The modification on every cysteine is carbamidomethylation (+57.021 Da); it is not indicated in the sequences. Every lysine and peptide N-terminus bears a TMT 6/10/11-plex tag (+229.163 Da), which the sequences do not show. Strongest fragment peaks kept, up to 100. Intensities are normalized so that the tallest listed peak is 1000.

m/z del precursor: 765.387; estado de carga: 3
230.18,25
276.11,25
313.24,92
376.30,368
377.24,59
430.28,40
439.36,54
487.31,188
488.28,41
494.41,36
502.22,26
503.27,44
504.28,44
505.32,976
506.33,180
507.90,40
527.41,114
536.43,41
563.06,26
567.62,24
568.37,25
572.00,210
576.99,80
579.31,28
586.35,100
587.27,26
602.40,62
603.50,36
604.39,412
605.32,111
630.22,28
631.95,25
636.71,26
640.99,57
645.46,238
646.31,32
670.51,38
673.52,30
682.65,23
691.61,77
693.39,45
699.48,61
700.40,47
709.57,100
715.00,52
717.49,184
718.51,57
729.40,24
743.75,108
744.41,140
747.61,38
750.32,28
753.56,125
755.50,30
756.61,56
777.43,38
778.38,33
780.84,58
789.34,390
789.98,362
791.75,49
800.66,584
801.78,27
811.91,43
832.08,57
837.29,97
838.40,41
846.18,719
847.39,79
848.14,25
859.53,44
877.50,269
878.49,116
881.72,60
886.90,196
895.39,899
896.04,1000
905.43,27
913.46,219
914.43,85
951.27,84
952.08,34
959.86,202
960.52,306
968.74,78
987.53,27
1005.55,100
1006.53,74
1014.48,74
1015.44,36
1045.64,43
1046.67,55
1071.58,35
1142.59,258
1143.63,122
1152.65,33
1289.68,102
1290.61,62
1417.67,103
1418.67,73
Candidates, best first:
  EGYNGYTGAFQCLVEK, probability 99%
Modifications: only the fixed ones; Molecular formula: C97[13C]8H158N22[15N]2O31S; Monoisotopic mass: 2293.1455 Da; Intensity explained: 61%; Neutral mass: 2293.139 Da; Order not fixed by the main ion series: E1-Y3
Annotation:
376.30 y1
505.32 y2
604.39 y3
717.49 y4
877.50 y5
1005.55 y6
503.27 y6++
1152.65 y7
576.99 y7++
640.99 y9++
579.31 b3
693.39 b4
750.32 b5
913.46 b6
1014.48 b7
1071.58 b8
1142.59 b9
572.00 b9++
1289.68 b10
645.46 b10++
1417.67 b11
709.57 b11++
789.34 b12++
846.18 b13++
487.31 y2-H2O
586.35 y3-H2O
699.48 y4-H2O
859.53 y5-H2O
987.53 y6-H2O
527.41 b8-H2O++
886.90 b14-H2O++ or b14-NH3++
895.39 b14++ or b6-H2O
377.24 y1 iso1
506.33 y2 iso1
587.27 y3-H2O iso1
605.32 y3 iso1
718.51 y4 iso1
878.49 y5 iso1
914.43 b6 iso1
1006.53 y6 iso1
1015.44 b7 iso1
1143.63 b9 iso1
1290.61 b10 iso1
1418.67 b11 iso1

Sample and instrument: Sample source (organism): Rattus norvegicus. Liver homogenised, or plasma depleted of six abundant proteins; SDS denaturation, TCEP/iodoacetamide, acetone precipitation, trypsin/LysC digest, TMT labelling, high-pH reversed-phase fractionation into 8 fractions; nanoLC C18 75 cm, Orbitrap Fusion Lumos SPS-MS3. Experimental condition: strain: Han Wistar (RjHan:WI); time: 12 weeks on diet; diet: CDAA and CSAA animals mixed in one TMT plex. Digestion was done with trypsin. Instrument: Orbitrap Fusion Lumos, CID. Fragments were measured at unit resolution, so match them within 0.5 m/z.